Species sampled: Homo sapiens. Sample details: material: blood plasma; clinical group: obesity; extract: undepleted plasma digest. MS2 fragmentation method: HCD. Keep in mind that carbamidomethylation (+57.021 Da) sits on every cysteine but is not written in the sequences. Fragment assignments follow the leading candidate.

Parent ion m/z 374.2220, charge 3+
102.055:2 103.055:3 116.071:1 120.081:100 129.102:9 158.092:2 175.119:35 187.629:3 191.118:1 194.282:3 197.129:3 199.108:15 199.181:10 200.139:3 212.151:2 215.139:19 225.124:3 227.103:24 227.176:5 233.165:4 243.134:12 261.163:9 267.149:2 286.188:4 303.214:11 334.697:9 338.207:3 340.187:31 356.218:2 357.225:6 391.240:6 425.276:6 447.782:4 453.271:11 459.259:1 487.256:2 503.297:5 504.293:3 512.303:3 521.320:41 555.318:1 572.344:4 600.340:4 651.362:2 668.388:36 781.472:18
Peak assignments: 175.119 [y1] | 303.214 [y2] | 187.629 [y3 2+] | 521.320 [y4] | 261.163 [y4 2+] | 668.388 [y5] | 334.697 [y5 2+] | 781.472 [y6] | 391.240 [y6 2+] | 447.782 [y7 2+] | 512.303 [y8 2+] | 227.103 [b2] | 340.187 [b3] | 453.271 [b4] | 600.340 [b5] | 158.092 [y1-NH3] | 286.188 [y2-NH3] | 357.225 [y3-NH3] | 504.293 [y4-NH3] | 651.362 [y5-NH3] | 503.297 [y8-H2O 2+] | 199.108 [a2] | 425.276 [a4] | 572.344 [a5] | 199.181 [internal LL-CO] | 200.139 [internal AK] | 215.139 [internal EL-CO] | 225.124 [internal EL-H2O] | 227.176 [internal LL] | 243.134 [internal EL] | 338.207 [internal ELL-H2O] | 356.218 [internal ELL] | 102.055 [E immonium] | 120.081 [F immonium]
Peptide matches:
1. PELLFFAKR, 99%
Matched intensity: 93%
Protein: Albumin (ALB, P02768)
Neutral mass: 1119.644 Da
Residues the ladder does not order: none